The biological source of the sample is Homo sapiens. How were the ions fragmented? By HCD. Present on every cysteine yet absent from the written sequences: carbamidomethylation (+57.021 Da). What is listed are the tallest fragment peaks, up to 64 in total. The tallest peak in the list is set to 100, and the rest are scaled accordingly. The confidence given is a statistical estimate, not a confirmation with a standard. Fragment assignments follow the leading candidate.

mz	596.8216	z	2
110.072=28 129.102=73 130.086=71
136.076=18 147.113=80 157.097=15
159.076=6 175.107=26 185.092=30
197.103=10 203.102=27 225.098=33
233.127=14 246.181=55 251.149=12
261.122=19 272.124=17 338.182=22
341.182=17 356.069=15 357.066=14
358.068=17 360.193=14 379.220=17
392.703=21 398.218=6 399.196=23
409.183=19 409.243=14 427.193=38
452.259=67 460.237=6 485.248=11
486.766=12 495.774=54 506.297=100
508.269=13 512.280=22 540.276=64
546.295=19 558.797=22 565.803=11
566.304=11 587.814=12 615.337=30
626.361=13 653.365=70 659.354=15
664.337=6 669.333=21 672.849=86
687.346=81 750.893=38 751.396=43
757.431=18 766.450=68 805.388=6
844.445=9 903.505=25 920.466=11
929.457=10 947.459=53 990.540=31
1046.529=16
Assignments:
147.113,y1 +K
246.181,y2 +V
409.243,y3 +Y
506.297,y4 +P
653.365,y5 +F
766.450,y6 +L
903.505,y7 +H
452.259,y7++
990.540,y8 +S
495.774,y8++
546.295,y9++ +T
203.102,b2 +TT
427.193,b4 +SH
540.276,b5 +L
687.346,b6 +F
392.703,b7++ +P
947.459,b8 +Y
1046.529,b9 +V
129.102,y1-H2O
130.086,y1-NH3
486.766,y8-H2O++
185.092,b2-H2O
272.124,b3-H2O
409.183,b4-H2O
669.333,b6-H2O
929.457,b8-H2O
175.107,a2
399.196,a4
512.280,a5
659.354,a6
587.814,parent-H2O++
197.103,internal SH-CO
225.098,internal SH
233.127,internal PY-CO
251.149,internal HL
261.122,internal PY
338.182,internal SHL
360.193,internal PYV
398.218,internal HLF
485.248,internal SHLF
110.072,immonium H
136.076,immonium Y
Possible peptides:
* TTSHLFPYVK (confident)
Modified residues: none; Formula: C57H85N13O15; Matched intensity: 77%; Bonds covered: 9 of 9; From protein: Dedicator of cytokinesis protein 10 (DOCK10, Q96BY6); Protein positions: 2004-2013; Organism: Homo sapiens; Neutral mass: 1191.629 Da; Order taken from the database: none